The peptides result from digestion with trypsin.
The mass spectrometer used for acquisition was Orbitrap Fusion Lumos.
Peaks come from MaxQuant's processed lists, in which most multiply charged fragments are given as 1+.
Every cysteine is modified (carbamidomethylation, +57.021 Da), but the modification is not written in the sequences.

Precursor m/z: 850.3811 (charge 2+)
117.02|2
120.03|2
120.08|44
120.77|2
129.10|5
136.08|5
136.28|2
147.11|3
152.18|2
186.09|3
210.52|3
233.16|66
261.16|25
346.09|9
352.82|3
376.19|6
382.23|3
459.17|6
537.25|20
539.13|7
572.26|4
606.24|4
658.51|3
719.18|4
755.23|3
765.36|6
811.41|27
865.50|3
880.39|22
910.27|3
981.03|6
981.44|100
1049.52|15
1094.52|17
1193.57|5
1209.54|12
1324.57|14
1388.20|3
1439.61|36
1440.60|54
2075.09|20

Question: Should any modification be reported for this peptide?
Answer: No reportable modification.

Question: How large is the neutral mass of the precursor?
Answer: A neutral mass of 1698.748 Da follows from (m/z − 1.00728) × 2.

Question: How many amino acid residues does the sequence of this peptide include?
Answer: 14 residues long.

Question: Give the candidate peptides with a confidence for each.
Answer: {"FLDDDLTDDIMCVK": "99%"}

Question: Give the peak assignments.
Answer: 147.11 -> y1; 537.25 -> y4; 765.36 -> y6; 880.39 -> y7; 981.44 -> y8; 1094.52 -> y9; 1209.54 -> y10; 1324.57 -> y11; 1439.61 -> y12; 261.16 -> b2; 376.19 -> b3; 606.24 -> b5; 129.10 -> y1-18; 233.16 -> a2; 346.09 -> int. DDD; 459.17 -> int. LDDD; 120.08 -> imm(F); 1440.60 -> y12+i

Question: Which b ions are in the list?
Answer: b2, b3 and b5.

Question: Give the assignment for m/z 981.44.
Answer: Ion y8 is the peak at m/z 981.44: the last 8 residues (TDDIMCVK), charge 1+.